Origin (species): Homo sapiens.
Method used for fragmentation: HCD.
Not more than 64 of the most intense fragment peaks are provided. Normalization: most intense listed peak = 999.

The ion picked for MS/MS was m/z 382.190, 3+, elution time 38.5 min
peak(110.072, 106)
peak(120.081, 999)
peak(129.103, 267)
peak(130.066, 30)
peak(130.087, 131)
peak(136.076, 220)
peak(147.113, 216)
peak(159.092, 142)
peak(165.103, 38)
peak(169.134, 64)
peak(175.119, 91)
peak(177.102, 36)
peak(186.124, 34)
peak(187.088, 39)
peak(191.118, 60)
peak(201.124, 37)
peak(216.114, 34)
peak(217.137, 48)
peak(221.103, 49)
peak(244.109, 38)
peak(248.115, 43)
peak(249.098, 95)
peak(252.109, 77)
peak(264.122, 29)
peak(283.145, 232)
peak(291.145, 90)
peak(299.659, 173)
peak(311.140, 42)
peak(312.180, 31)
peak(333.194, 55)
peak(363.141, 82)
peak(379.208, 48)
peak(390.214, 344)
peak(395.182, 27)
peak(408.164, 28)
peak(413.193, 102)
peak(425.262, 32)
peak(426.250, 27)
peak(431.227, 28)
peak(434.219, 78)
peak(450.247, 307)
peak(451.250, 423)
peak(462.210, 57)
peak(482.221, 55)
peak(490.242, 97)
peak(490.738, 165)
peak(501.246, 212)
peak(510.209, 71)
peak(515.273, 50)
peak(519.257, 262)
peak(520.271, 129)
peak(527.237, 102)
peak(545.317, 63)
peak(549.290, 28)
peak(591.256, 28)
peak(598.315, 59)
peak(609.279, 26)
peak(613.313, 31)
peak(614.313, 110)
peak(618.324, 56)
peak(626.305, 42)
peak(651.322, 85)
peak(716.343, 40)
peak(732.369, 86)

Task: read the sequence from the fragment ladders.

Precursor record: m/z 382.190 | charge 3+ | neutral mass 1143.548 Da.

y series, reading in from the C-terminus, initial value water plus a proton (19.018):
y1 147.113: +128.095 = K
y2 333.194: +186.081 = W
y3 390.214: +57.020 = G
y4 519.257: +129.043 = E
y5 618.324: +99.067 = V
y6 732.369: +114.045 = N
From the last y ion up to MH+: 412.19 = residues not identified by this step

The b ladder begins at 1.007 (a proton) and is read from the N-terminus:
b? 413.193: +412.186 = residues not identified by this step
b? 527.237: +114.044 = N
b? 626.305: +99.068 = V

Reading, N- to C-terminus: {412.186}NVEGWK (unresolved stretches are given as masses).

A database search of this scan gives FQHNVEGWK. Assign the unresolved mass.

FQH accounts for the 412.186 gap (calc. 412.186).
Whole peptide: calculated 1143.546 Da, measured 1143.548.

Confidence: very strong
Ion assignments: y(1)+ (147.11) | y(2)+ (333.19) | y(3)+ (390.21) | y(4)+ (519.26) | y(5)+ (618.32) | y(6)+ (732.37) | b(3)+ (413.19) | b(4)+ (527.24) | b(4)++ (264.12) | b(5)+ (626.31) | y(1)-H2O+ (129.10) | y(1)-NH3+ (130.09) | y(4)-H2O+ (501.25) | y(8)-H2O++ (490.24) | y(8)-NH3++ (490.74) | b(3)-H2O+ (395.18) | b(4)-NH3+ (510.21) | b(5)-NH3+ (609.28) | a(5)+ (598.32) | int(GW-CO) (216.11) | int(GW) (244.11) | int(HN) (252.11) | H immonium (110.07) | F immonium (120.08) | W immonium (159.09)